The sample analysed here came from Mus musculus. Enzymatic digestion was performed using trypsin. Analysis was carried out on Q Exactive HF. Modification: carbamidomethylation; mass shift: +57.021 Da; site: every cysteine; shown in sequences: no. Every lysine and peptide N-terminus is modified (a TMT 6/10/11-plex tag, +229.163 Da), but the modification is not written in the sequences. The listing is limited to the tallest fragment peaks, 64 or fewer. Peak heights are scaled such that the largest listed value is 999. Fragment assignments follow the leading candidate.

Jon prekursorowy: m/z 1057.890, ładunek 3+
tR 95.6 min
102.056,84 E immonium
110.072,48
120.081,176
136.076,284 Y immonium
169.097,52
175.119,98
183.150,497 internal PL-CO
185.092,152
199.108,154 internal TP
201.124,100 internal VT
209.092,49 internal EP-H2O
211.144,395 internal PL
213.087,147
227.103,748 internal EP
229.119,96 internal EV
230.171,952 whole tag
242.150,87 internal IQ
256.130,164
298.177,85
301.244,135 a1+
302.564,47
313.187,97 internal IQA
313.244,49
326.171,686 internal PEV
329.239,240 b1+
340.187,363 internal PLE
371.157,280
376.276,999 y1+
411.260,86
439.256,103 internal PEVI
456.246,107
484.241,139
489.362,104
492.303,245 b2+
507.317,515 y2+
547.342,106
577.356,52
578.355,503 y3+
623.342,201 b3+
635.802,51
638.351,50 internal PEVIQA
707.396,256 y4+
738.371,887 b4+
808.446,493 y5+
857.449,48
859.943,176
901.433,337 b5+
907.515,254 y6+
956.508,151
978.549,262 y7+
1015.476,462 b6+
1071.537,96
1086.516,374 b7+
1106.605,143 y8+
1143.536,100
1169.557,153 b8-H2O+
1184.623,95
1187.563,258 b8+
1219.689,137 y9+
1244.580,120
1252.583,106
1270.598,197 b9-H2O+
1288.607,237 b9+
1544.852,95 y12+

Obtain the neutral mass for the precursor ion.
Take the m/z, subtract 1.00728, multiply what remains by 3, and you get 3170.648 Da.

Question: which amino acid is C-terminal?
Lysine, i.e. K.

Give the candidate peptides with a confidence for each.
1. VYMDYNATTPLEPEVIQAVTEAMK | high, 99%

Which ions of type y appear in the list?
y1, y2, y3, y4, y5, y6, y7, y8, y9 and y12.

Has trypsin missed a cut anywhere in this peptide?
Zero missed sites.

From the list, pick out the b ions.
b1, b2, b3, b4, b5, b6, b7, b8 and b9.

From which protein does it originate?
Selenocysteine lyase (Scly, Q9JLI6), residues 20 to 43.